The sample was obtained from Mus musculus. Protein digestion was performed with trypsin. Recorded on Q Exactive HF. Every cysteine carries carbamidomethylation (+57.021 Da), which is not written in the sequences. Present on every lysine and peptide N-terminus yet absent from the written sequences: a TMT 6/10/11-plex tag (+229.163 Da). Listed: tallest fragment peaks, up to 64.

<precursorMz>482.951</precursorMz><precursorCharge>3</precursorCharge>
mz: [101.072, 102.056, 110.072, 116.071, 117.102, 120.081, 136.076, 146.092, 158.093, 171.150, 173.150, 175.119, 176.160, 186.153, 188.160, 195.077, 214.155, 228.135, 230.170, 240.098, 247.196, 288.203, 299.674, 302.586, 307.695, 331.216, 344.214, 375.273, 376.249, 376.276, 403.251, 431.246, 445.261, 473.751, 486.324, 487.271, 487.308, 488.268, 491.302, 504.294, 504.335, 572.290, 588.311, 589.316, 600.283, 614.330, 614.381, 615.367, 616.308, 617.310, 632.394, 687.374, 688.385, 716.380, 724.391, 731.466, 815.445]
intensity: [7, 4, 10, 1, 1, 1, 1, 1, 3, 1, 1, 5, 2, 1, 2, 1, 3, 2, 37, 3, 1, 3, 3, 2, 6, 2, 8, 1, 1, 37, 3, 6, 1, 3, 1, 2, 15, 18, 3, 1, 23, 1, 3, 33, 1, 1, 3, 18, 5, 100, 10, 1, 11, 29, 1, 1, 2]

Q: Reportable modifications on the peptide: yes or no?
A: Negative.

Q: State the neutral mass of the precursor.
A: 1445.831 Da. Working: subtract the proton mass 1.00728 from the m/z, then multiply by 3.

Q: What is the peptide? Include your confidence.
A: NSGEVVQQK (99%)

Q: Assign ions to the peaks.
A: 376.276 y(1), 504.335 y(2), 632.394 y(3), 731.466 y(4), 344.214 b(1), 431.246 b(2), 488.268 b(3), 617.310 b(4), 716.380 b(5), 815.445 b(6), 486.324 y(2)-H2O, 487.308 y(2)-NH3, 614.381 y(3)-H2O, 615.367 y(3)-NH3, 600.283 b(4)-NH3, 403.251 a(2), 589.316 a(4), 688.385 a(5), 228.135 internal-VQ, 101.072 imm. Q, 102.056 imm. E, 230.170 whole tag

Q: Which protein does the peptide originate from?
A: Supervillin (Svil, Q8K4L3), residues 1648 to 1656.